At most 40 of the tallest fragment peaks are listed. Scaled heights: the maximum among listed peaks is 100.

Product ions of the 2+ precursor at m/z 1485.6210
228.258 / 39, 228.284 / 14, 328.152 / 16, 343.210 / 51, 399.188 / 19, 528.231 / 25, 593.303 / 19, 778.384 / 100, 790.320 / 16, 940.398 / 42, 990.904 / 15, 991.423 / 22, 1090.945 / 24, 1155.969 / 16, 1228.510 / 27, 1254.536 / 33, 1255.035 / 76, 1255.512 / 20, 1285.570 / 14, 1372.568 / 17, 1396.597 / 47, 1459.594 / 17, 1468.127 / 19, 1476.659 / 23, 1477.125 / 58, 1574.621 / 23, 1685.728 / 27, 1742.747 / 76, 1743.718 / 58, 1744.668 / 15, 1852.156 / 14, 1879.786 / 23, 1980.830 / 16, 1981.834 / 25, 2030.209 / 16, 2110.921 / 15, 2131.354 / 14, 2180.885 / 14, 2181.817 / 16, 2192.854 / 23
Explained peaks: 328.152 [PTE internal], 343.210 [y(3)], 399.188 [PTEA internal], 528.231 [PTEAE internal], 593.303 [y(5)], 778.384 [y(7)], 790.320 [b(7)], 940.398 [y(18)^2], 990.904 [y(19)^2], 1090.945 [y(21)^2], 1228.510 [b(11)], 1254.536 [y(24)^2], 1255.035 [y(24)^2 isotope], 1372.568 [b(13)], 1396.597 [y(13)], 1459.594 [b(14)], 1477.125 [precursor-NH3^2], 1574.621 [b(15)], 1685.728 [y(16)], 1742.747 [y(17)], 1744.668 [b(17)-H2O], 1879.786 [y(18)], 1980.830 [y(19)], 1981.834 [y(19) isotope], 2180.885 [y(21)], 2192.854 [b(21)]
Match: [-17.0265]-QTSYPTEAETHGSSDTSNNSDGQSYPAR, probability 0.90
Mods: cyclisation to pyroglutamate on the N-terminus
Chemical formula: C120H176N36O53
Calculated monoisotopic mass: 2969.2183 Da
Matched intensity: 74%
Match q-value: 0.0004
Measured neutral mass: 2969.227 Da
Stretches of unproven order: Q1-Y4, P5-E7, A8-E9, T16-D21, G22-Q23, S24-Y25, P26-R28

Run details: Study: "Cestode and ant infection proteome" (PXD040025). The sample originates from Temnothorax nylanderi. The proteins underwent trypsin digestion. Mass spectrometer: Q Exactive HF. Fragmentation method: HCD.